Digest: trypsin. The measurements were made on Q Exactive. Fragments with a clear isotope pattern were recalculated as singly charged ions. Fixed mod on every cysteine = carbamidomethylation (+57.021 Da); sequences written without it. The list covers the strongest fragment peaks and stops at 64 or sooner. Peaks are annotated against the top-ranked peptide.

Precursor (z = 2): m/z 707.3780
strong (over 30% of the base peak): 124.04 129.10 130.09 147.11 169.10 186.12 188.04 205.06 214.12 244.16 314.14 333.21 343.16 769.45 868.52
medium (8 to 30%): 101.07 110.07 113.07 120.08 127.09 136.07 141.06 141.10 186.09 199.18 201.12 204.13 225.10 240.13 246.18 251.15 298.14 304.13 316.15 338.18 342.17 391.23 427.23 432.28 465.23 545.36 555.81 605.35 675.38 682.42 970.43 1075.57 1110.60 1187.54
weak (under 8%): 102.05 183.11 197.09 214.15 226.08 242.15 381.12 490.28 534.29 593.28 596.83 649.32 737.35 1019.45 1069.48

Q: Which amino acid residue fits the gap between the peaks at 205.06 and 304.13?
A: It works out to 99.07, which fits valine (V) (residue mass 99.07).

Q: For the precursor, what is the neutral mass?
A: 1412.741 Da; that is (m/z − 1.00728) times 2.

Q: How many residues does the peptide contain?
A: Residue count: 13.

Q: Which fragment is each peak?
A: 147.11 y1 +K, 246.18 y2 +V, 333.21 y3 +S, 432.28 y4 +V, 545.36 y5 +L, 682.42 y6 +H, 769.45 y7 +S, 868.52 y8 +V, 555.81 y10++ +NQ, 605.35 y11++ +V, 205.06 b2 +GM[+15.9949], 304.13 b3 +V, 129.10 y1-H2O, 130.09 y1-NH3, 490.28 y9-NH3++, 596.83 y11-NH3++, 141.06 b2-CH4SO, 240.13 b3-CH4SO, 675.38 parent-CH4SO++, 338.18 int. SHL, 342.17 int. VNQ, 101.07 imm(Q), 110.07 imm(H)

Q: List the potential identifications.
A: GM[+15.9949]VNQVSHLVSVK, very strong

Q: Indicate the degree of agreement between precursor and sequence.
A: Error in ppm: -2.2 (calculated m/z 707.3796).

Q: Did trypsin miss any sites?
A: None were missed.

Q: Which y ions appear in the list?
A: y1, y2, y3, y4, y5, y6, y7, y8, y10 and y11.